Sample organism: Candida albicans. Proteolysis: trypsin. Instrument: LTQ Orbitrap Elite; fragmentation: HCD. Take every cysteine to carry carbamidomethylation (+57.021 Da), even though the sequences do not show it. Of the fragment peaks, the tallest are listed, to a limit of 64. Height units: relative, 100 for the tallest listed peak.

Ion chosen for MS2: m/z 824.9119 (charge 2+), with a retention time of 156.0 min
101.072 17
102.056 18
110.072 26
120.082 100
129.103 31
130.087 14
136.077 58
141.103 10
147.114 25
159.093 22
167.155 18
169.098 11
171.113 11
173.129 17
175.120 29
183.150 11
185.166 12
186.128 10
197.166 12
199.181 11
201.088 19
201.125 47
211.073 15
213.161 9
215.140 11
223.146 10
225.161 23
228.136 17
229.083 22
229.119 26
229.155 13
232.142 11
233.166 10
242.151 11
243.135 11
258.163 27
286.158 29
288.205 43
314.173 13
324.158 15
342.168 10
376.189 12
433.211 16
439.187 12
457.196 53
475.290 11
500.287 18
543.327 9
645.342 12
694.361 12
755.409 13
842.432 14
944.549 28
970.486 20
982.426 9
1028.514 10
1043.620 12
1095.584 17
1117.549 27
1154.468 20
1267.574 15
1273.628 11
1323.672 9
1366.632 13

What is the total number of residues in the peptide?
Residues: 14.

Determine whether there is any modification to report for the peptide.
Nope.

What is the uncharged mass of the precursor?
Take the m/z, subtract 1.00728, multiply what remains by 2, and you get 1647.809 Da.

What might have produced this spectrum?
DLFGVFFEGHPDLR (99%)

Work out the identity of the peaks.
175.120 is y1 | 288.205 is y2 | 500.287 is y4 | 694.361 is y6 | 970.486 is y8 | 1117.549 is y9 | 229.119 is b2 | 376.189 is b3 | 433.211 is b4 | 201.125 is a2 | 102.056 is imm(E) | 110.072 is imm(H) | 120.082 is imm(F)

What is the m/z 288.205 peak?
You are looking at y2 at m/z 288.205, which corresponds to the last 2 residues (LR), charge 1+.

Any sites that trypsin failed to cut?
No.

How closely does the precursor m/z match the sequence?
By calculation the m/z is 824.9095, which means an error of +2.9 ppm.